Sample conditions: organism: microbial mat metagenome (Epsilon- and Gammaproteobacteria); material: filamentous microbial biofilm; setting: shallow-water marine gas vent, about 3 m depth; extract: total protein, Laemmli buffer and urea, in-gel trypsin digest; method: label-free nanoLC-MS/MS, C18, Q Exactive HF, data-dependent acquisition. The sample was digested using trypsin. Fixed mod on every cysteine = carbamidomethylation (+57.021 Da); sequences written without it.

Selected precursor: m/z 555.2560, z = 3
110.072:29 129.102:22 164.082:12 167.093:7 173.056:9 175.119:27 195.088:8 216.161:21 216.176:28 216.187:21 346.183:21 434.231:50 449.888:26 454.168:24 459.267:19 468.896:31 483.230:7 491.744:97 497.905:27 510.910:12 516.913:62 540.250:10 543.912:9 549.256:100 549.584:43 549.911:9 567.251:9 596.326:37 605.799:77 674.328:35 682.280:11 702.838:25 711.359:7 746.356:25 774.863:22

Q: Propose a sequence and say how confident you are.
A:
1. N(+0.98)GSGHIDDRDHLGNR 0.99

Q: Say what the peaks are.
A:
mz,ion
110.072,Imm-H
167.093,GH-CO internal
173.056,b2
175.119,y1
195.088,GH internal
346.183,y3
434.231,y7++
454.168,b5
459.267,y4
468.896,y12+++
483.230,y8-NH3++
491.744,y8++
497.905,y13+++
516.913,y14+++
540.250,y9-H2O++
549.256,y9++
549.584,p-NH3+++
567.251,b6
596.326,y5
605.799,y10++
674.328,y11++
682.280,b7
702.838,y12++
711.359,y6
746.356,y13++
774.863,y14++